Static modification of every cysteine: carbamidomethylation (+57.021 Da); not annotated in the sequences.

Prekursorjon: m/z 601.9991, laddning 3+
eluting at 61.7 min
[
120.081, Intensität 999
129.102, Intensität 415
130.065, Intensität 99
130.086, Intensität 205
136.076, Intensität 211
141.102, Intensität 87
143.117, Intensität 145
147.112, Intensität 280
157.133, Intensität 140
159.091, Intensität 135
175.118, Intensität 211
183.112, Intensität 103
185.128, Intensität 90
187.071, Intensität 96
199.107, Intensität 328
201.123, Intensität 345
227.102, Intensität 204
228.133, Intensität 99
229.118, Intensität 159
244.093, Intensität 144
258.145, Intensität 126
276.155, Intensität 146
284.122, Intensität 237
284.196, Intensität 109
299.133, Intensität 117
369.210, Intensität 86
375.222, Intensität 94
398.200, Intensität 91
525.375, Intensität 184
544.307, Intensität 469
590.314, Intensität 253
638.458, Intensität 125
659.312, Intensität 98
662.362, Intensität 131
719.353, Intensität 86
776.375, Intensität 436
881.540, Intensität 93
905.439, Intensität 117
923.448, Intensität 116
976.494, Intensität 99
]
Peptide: KIAVILNEFGEGSAVEK (prob. 99%)
Bond coverage: 9 of 16
Protein's organism: Mus musculus
Precursor neutral mass: 1802.975 Da
Order not shown by the fragments: K1-I5, N7-E8, G12-A14
Assignments:
120.081 → immonium F
776.375 → y8
129.102 → y1-H2O
201.123 → internal-VE-CO
147.112 → y1
590.314 → y6
130.086 → y1-NH3
525.375 → b5
229.118 → internal-VE
276.155 → y2
244.093 → internal-NE
157.133 → internal-IA-CO
258.145 → y2-H2O
638.458 → b6
905.439 → y9-H2O
923.448 → y9
284.196 → internal-IAV
228.133 → internal-LN
187.071 → internal-GE
375.222 → y3
881.540 → b8
185.128 → internal-IA
719.353 → y7

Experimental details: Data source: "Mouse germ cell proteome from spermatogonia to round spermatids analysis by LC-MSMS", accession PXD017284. The sample was sourced from Mus musculus. The sample: material: male germ cells; fraction: fraction 2. Enzyme: trypsin. Acquired on Q Exactive HF with HCD.